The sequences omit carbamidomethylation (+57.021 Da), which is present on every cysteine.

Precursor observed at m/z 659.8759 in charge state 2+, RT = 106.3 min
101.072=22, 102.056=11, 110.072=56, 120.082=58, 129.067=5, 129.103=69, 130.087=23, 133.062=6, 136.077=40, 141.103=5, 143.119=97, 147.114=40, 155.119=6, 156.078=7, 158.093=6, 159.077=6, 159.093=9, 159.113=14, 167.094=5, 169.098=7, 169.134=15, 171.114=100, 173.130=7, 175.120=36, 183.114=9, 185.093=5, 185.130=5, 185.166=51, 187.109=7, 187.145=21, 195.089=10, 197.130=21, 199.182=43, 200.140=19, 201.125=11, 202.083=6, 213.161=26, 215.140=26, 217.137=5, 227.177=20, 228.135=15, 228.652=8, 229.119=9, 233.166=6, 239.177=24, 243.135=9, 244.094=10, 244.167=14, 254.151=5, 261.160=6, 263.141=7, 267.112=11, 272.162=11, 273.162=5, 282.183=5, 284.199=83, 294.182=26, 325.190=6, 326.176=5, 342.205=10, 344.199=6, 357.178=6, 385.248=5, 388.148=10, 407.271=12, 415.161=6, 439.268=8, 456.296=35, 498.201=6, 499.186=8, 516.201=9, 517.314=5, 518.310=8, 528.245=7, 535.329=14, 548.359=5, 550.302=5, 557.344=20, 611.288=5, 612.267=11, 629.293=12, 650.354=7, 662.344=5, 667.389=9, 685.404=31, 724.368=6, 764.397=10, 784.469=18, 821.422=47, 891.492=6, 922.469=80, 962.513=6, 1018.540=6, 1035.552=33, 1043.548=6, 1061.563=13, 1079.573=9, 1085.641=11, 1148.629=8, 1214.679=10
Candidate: GILLTGNDQIFK
Chance of being right: 99%
Elemental formula: C60H99N15O18 | Calculated monoisotopic mass: 1317.7293 Da | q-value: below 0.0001 | Source protein: ER membrane protein complex subunit 1 (CAALFM_C501410CA, A0A1D8PN56) | Organism: Candida albicans
Annotated peaks: [(147.114, "y1"), (294.182, "y2"), (407.271, "y3"), (535.329, "y4"), (650.354, "y5"), (764.397, "y6"), (821.422, "y7"), (922.469, "y8"), (1035.552, "y9"), (1148.629, "y10"), (171.114, "b2"), (284.199, "b3"), (129.103, "y1-H2O"), (130.087, "y1-NH3"), (517.314, "y4-H2O"), (143.119, "a2"), (254.151, "internal LTG-H2O"), (272.162, "internal LTG"), (357.178, "internal DQI"), (385.248, "internal LLTG"), (388.148, "internal TGND"), (415.161, "internal GNDQ"), (101.072, "immonium Q"), (120.082, "immonium F")]

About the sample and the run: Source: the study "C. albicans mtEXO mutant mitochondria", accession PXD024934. This one is from Candida albicans. Sample details: material: isolated mitochondria; extract: FASP trypsin digest. Digestion enzyme: trypsin. Mass spectrometer: LTQ Orbitrap Elite. Fragmentation method: HCD.